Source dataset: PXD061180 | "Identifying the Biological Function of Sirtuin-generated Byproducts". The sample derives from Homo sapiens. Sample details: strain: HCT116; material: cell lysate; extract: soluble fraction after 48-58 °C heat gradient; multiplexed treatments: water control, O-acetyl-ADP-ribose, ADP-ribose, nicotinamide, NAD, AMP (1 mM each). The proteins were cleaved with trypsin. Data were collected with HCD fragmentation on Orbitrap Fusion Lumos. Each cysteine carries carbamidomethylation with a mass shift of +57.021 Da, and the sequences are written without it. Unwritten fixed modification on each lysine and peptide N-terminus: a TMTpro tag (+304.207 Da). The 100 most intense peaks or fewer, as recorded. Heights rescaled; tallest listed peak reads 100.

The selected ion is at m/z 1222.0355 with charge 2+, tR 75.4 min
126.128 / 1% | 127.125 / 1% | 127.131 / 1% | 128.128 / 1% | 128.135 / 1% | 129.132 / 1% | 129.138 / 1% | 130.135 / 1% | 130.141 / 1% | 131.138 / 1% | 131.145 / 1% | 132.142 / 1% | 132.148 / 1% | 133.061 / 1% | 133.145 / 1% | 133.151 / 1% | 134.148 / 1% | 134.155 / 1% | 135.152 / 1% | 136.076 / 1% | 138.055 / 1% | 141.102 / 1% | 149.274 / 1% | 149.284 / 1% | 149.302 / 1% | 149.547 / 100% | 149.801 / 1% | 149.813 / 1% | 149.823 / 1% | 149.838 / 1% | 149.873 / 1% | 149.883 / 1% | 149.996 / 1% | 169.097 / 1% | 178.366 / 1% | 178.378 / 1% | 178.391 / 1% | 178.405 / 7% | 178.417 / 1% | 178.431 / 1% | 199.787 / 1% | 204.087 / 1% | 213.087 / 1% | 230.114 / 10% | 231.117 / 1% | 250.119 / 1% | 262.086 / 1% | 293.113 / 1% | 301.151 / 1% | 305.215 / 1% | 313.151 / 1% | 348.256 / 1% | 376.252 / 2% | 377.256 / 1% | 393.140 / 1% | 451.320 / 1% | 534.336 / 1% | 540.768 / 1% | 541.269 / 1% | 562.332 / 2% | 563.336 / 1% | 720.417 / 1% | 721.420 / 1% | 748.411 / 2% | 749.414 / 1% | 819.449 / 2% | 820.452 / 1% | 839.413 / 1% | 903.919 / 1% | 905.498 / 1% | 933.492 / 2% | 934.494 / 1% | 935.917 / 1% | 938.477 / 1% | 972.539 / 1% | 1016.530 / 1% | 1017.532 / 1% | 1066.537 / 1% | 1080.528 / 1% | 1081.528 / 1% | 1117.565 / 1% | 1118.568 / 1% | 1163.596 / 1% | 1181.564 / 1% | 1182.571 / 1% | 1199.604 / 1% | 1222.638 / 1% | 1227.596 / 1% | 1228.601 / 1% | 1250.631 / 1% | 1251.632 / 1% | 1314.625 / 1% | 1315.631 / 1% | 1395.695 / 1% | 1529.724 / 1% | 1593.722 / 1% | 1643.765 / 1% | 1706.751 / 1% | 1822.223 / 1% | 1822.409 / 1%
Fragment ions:
230.114,y2
301.151,y3
376.252,b1
562.332,b2
748.411,b3
819.449,b4
933.492,b5
1080.528,b6
1227.596,b7
1314.625,b8
1706.751,b11
213.087,y2-NH3
1016.530,b6-CH4SO
1163.596,b7-CH4SO
1250.631,b8-CH4SO
348.256,a1
534.336,a2
720.417,a3
905.498,a5
1199.604,a7
136.076,Imm-Y
305.215,whole tag
126.128,reporter ion
127.125,reporter ion
127.131,reporter ion
128.128,reporter ion
128.135,reporter ion
129.132,reporter ion
129.138,reporter ion
130.135,reporter ion
130.141,reporter ion
131.138,reporter ion
131.145,reporter ion
132.142,reporter ion
132.148,reporter ion
133.145,reporter ion
133.151,reporter ion
134.148,reporter ion
134.155,reporter ion
135.152,reporter ion
231.117,y2 isotope
377.256,b1 isotope
563.336,b2 isotope
721.420,a3 isotope
749.414,b3 isotope
820.452,b4 isotope
934.494,b5 isotope
1017.532,b6-CH4SO isotope
1081.528,b6 isotope
1228.601,b7 isotope
1251.632,b8-CH4SO isotope
1315.631,b8 isotope
Top candidate: AWWANM(ox)FSYDNYEGSAPN - 0.90
PTMs: oxidation on M6
Elemental formula: C105[13C]7H148N24[15N]2O34S
Bonds covered: 11 of 17
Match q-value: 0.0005
Protein: Neutral alpha-glucosidase AB (GANAB, Q14697)
Location: 519-536
Protein's organism: Homo sapiens
Measured neutral mass: 2442.056 Da